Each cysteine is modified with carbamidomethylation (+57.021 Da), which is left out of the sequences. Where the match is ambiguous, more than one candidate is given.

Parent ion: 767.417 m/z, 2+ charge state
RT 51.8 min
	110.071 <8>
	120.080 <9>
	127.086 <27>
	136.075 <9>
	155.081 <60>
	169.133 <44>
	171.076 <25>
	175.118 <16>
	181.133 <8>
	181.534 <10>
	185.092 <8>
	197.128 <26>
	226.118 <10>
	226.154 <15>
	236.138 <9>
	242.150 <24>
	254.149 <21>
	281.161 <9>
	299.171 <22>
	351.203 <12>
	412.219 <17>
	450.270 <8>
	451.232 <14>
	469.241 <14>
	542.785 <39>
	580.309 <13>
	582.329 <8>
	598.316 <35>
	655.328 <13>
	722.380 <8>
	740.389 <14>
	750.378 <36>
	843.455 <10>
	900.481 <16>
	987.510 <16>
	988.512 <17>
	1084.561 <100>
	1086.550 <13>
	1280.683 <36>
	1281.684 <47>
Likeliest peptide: GPVPVPSGPSEELLR 99%
PTMs: none
Formula: C68H112N18O22
Calculated mass: 1532.8199 Da
Observed mass: 1532.819 Da
Peptide ends: one end was not made by the enzyme
Identified fragments:
	110.071 <8> (?)
	120.080 <9> (?)
	127.086 <27> (a2)
	136.075 <9> (?)
	155.081 <60> (b2)
	169.133 <44> (internal-PV-28)
	171.076 <25> (?)
	175.118 <16> (y1)
	181.133 <8> (?)
	181.534 <10> (?)
	185.092 <8> (internal-PS)
	197.128 <26> (internal-PV)
	226.118 <10> (?)
	226.154 <15> (a3)
	236.138 <9> (b3-18)
	242.150 <24> (?)
	254.149 <21> (b3)
	281.161 <9> (?)
	299.171 <22> (?)
	351.203 <12> (b4)
	412.219 <17> (?)
	450.270 <8> (b5)
	451.232 <14> (?)
	469.241 <14> (?)
	542.785 <39> (y10(2+))
	580.309 <13> (?)
	582.329 <8> (?)
	598.316 <35> (?)
	655.328 <13> (?)
	722.380 <8> (?)
	740.389 <14> (?)
	750.378 <36> (?)
	843.455 <10> (y7)
	900.481 <16> (y8)
	987.510 <16> (y9)
	988.512 <17> (y9 13C)
	1084.561 <100> (y10)
	1086.550 <13> (?)
	1280.683 <36> (y12)
	1281.684 <47> (y12 13C)

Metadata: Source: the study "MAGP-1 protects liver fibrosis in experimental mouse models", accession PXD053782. Sample: Mus musculus. The sample: material: liver extracellular matrix scaffold; genotype: wild type (Mfap2+/+ littermate); treatment: carbon tetrachloride (CCl4) injection; time: 8 weeks of CCl4; extract: decellularized insoluble matrix, in-solution digest. Proteins were cut into peptides with trypsin. Instrument: LTQ Orbitrap Elite; fragmentation: HCD.